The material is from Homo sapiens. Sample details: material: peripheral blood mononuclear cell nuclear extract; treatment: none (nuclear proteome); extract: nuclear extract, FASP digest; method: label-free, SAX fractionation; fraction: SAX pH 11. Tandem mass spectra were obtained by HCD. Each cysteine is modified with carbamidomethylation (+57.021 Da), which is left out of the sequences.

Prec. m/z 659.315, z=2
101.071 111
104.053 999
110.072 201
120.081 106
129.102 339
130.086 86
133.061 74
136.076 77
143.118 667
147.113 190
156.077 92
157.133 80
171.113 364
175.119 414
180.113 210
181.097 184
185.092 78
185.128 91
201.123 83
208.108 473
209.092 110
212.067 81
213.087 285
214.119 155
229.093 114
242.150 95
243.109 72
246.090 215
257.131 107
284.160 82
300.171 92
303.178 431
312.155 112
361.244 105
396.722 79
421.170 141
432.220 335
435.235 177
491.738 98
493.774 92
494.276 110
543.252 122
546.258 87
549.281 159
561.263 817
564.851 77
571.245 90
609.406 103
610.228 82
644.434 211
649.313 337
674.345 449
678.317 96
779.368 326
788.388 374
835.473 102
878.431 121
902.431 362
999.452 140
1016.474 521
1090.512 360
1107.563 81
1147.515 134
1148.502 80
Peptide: GLMNNNIEEQR
Probability correct: 99%
Not ruled out: none
Modified residues: none; Formula: C52H88N18O20S; Explained intensity: 50%; Bonds covered: 9 of 10; Protein match: Dynamin-1-like protein (DNM1L, O00429); Organism: Homo sapiens; Observed mass: 1316.615 Da
Peak assignments:
104.05  immonium M
561.26  y4
143.12  a2
1016.47  y8
674.35  y5
303.18  y2
175.12  y1
788.39  y6
171.11  b2
902.43  y7
432.22  y3
246.09  int. MN
999.45  y8-NH3
1147.52  y9
543.25  y4-H2O
229.09  int. NN
101.07  immonium Q